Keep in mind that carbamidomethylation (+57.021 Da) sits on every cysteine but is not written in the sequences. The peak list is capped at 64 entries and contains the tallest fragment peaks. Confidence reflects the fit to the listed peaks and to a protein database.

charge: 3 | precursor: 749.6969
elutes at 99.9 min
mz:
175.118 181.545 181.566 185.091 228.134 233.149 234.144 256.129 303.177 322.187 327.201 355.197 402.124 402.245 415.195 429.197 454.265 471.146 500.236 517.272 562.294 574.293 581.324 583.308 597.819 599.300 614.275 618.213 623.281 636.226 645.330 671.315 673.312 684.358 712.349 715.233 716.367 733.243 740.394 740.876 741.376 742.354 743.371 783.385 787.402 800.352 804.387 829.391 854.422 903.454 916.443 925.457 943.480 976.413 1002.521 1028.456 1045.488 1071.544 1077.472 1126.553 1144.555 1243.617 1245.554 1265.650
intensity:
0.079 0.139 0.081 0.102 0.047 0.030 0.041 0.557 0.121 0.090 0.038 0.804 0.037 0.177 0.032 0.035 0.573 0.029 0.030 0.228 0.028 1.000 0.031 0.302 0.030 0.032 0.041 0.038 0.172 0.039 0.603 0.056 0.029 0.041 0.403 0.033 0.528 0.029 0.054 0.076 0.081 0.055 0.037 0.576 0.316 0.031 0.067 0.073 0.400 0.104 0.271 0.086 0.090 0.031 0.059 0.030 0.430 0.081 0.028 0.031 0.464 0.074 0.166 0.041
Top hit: LEGGVAYNVVPATM[Oxidation]SASFDFR
Match probability: 0.90
Mods: oxidation on M14 | Monoisotopic mass: 2246.0678 Da | Cleavages seen: 10 of 20 | Protein match: Aminoacylase-1 (Acy1, Q99JW2) | Measured neutral mass: 2246.069 Da | Residues whose order the peaks leave open: L1-N8, P11-A12, S17-D19
Ions assigned: 623.281 [y11(2+)], 1245.554 [y11], 903.454 [b9], 322.187 [y2], 175.118 [y1], 829.391 [y7], 804.387 [b8], 1002.521 [b10], 671.315 [y5], 742.354 [y6], 614.275 [y11-18(2+)], 415.195 [y7(2+)], 976.413 [y8], 1077.472 [y9]
Another precursor seems to contribute: EADIQNFTSFISK [z=2] - 234.144 [y2], 429.197 [b4], 581.324 [y5], 943.480 [y8], 1071.544 [y9]

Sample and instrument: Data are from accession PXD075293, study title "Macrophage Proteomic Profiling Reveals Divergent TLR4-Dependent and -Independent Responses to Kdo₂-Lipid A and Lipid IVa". The sample analysed here came from Mus musculus. Recorded for this sample: strain: immortalized bone-marrow-derived macrophages (iBMDM); material: cells; genotype: wild type; treatment: Pam3CSK4 priming then transfected Kdo2-lipid A (double stimulation); time: 6 h priming then 24 h transfection. Proteins were proteolysed with trypsin. MS2 spectra: HCD, acquired on LTQ Orbitrap Elite.